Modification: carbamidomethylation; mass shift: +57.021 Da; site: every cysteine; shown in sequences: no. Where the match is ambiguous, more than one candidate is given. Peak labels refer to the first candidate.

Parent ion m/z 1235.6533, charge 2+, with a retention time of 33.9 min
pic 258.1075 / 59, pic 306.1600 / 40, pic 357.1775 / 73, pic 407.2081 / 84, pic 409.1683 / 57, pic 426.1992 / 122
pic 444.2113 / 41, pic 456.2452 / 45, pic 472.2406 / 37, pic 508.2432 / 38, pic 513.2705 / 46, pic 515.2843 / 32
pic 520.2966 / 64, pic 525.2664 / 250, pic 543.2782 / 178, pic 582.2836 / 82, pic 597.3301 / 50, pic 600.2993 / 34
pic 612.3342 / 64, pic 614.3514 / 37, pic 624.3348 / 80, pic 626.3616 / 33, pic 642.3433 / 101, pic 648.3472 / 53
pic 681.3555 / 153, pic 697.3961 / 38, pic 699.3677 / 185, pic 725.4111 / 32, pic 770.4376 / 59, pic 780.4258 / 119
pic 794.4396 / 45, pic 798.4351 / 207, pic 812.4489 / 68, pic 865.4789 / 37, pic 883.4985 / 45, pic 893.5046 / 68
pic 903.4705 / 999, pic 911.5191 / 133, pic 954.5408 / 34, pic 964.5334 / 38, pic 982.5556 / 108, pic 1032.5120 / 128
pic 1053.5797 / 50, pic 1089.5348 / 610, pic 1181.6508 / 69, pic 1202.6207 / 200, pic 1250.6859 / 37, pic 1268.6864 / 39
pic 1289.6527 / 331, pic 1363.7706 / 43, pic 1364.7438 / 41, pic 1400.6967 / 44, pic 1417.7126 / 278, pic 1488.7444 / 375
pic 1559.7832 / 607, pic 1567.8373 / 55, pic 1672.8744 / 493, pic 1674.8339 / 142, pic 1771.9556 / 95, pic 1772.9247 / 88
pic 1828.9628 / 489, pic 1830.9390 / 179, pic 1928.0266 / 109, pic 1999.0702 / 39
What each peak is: [(306.1600, "y2+"), (407.2081, "y3+"), (520.2966, "y4+"), (648.3472, "y5+"), (903.4705, "y8+"), (1032.5120, "y9+"), (1089.5348, "y10+"), (1202.6207, "y11+"), (1289.6527, "y12+"), (1417.7126, "y13+"), (1488.7444, "y14+"), (1559.7832, "y15+"), (1672.8744, "y16+"), (1771.9556, "y17+"), (1828.9628, "y18+"), (1928.0266, "y19+"), (1999.0702, "y20+"), (472.2406, "b5+"), (543.2782, "b6+"), (642.3433, "b7+"), (699.3677, "b8+"), (798.4351, "b9+"), (911.5191, "b10+"), (982.5556, "b11+"), (1181.6508, "b13+"), (1268.6864, "b14+"), (1567.8373, "b17+"), (1400.6967, "y13-NH3+"), (525.2664, "b6-H2O+"), (624.3348, "b7-H2O+"), (681.3555, "b8-H2O+"), (780.4258, "b9-H2O+"), (893.5046, "b10-H2O+"), (1250.6859, "b14-H2O+"), (1363.7706, "b15-H2O+"), (1364.7438, "b15-NH3+"), (515.2843, "a6+"), (614.3514, "a7+"), (770.4376, "a9+"), (258.1075, "internal GEA"), (357.1775, "internal VGEA")]
Assignment: VSVGEAVGVIAAQSIGEPGTQLTMR [99%]
PTMs: none
Precursor error: +0.9 ppm
Cleavages seen: 17 of 24
Precursor neutral mass: 2469.292 Da
Residues the ladder does not order: V1-E5, P18-T20, M24-R25

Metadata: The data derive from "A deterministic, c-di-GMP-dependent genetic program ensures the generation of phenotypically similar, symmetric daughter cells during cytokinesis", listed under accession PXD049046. The specimen is from Myxococcus xanthus. The sample: material: cells; treatment: biotin 100 µM and cephalexin 35 µg/ml; time: 4 h; medium: 1% CTT liquid medium; extract: streptavidin enrichment of biotinylated proteins, on-bead tryptic digest. Proteolytic enzyme: trypsin. Acquisition: HCD on Orbitrap Exploris 480.